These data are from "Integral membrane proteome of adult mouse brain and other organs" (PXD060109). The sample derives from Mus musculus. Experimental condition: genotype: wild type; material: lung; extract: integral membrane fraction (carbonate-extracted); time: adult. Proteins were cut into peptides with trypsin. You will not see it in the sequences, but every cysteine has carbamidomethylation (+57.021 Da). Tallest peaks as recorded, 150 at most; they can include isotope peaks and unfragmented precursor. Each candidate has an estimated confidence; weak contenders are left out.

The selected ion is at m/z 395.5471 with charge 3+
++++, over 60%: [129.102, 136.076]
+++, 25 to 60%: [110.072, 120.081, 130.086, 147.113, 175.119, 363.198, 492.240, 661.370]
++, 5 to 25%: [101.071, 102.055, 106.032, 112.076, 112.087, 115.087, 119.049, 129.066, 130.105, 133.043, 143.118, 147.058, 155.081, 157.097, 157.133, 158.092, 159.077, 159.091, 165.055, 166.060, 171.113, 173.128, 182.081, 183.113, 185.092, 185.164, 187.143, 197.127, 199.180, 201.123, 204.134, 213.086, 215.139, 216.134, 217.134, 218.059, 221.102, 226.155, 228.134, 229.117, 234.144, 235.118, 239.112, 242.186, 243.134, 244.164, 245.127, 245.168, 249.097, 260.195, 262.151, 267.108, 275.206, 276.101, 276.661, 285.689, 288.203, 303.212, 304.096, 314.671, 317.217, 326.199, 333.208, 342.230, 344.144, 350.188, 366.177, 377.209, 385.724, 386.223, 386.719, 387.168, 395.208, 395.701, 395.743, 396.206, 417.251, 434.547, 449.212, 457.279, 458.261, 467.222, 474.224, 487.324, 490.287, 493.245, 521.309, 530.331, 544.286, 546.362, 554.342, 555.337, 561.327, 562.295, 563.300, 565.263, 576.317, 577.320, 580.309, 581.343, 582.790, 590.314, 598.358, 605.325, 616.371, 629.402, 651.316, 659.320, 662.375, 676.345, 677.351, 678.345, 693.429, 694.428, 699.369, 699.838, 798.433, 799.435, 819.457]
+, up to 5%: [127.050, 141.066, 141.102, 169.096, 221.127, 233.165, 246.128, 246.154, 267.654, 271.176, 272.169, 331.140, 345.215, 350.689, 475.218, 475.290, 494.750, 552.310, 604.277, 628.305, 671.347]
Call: VEHTLLETSR 0.99
Elemental formula: C50H85N15O18
Precursor error: -0.2 ppm
Intensity explained: 19%
Backbone bonds with an ion: 8 of 9
From protein: KN motif and ankyrin repeat domain-containing protein 3 (Kank3, Q9Z1P7)
Position in protein: 129-138
Taxon: Mus musculus
Observed mass: 1183.619 Da
Stretches of unproven order: V1-E2
Assigned peaks:
imm E: 102.055
imm H: 110.072
imm R-NH3: 112.087
y1-NH3+: 158.092
y1+: 175.119
a2+: 201.123
b2+: 229.117
y2-NH3+: 245.127
y2-NH3+ 13C: 246.128
y2+: 262.151
y3+: 363.198
b3+: 366.177
b4-H2O+: 449.212
b4+: 467.222
y4-NH3+: 475.218
y4+: 492.240
y4+ 13C: 493.245
a5+: 552.310
b5-H2O+: 562.295
b5-H2O+ 13C: 563.300
b5+: 580.309
y5+: 605.325
y7+: 819.457